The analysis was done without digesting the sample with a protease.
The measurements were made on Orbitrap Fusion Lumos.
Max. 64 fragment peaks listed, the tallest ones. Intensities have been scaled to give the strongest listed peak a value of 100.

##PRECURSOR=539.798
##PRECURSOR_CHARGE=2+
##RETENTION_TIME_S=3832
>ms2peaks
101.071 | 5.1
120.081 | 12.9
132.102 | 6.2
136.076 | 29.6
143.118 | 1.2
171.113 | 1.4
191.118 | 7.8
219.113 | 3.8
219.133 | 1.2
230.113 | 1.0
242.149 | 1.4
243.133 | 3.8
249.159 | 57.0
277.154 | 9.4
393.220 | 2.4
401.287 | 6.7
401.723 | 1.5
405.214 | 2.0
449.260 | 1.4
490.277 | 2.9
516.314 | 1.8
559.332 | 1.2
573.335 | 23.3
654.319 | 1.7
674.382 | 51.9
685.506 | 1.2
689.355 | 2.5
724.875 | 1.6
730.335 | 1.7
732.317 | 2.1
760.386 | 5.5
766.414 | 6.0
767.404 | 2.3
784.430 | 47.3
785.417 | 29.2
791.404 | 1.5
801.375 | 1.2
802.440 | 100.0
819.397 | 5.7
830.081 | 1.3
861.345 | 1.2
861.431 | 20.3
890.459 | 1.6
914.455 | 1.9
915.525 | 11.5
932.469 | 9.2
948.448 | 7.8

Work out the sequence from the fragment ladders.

Precursor at m/z 539.798 and 2+, hence neutral mass 1077.581 Da.

From a start of water plus a proton (19.018), the y ions read from the C-terminal end:
y1 132.102: +113.084 = L/I
y3 401.287: +269.185 = a gap consistent with L/I + R
y4 516.314: +115.027 = D
y5 573.335: +57.021 = G
y6 674.382: +101.047 = T
y7 802.440: +128.058 = Q
y8 915.525: +113.085 = L/I
From the end of the y ladder to the whole peptide (MH+): 163.06 = Y

b series, reading in from the N-terminus, initial value a proton (1.007):
b2 277.154: +276.147 = a gap consistent with L/I + Y
b3 405.214: +128.060 = Q

Partial sequence: YLQTGD[269.185 Da]L. Read L as L or I.

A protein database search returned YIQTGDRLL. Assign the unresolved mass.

269.185 Da is RL, whose residues add up to 269.185.
The peptide's calculated mass is 1077.582 Da.

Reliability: confident
Ions assigned: 101.071 Imm-Q, 132.102 y1, 136.076 Imm-Y, 230.113 int QT, 242.149 int IQ, 249.159 a2, 277.154 b2, 401.287 y3, 401.723 y7(2+), 405.214 b3, 449.260 y8-H2O(2+), 516.314 y4, 573.335 y5, 674.382 y6, 784.430 y7-H2O, 785.417 y7-NH3, 802.440 y7, 915.525 y8